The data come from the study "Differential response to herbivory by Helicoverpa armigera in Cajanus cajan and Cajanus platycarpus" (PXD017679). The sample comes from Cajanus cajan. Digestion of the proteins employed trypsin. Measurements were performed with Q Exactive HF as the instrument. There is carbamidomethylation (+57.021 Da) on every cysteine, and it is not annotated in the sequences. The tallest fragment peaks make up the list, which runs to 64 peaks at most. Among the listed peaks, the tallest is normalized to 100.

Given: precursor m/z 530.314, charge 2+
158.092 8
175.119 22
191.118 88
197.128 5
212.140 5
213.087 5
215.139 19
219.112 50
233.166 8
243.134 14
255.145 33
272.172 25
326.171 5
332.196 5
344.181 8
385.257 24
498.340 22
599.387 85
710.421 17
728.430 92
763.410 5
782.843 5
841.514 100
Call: AFLETLLPR
Est. probability: 99%
Could also be: n/a
Modified residues: none | Chemical formula: C50H82N12O13 | Measured neutral mass: 1058.613 Da
Fragment ions: 158.092: y1-NH3 | 175.119: y1 | 191.118: a2 | 197.128: internal TL-H2O | 215.139: internal TL | 219.112: b2 | 243.134: internal LE | 255.145: y2-NH3 | 272.172: y2 | 326.171: internal LET-H2O | 332.196: b3 | 344.181: internal LET | 385.257: y3 | 498.340: y4 | 599.387: y5 | 710.421: y6-H2O | 728.430: y6 | 841.514: y7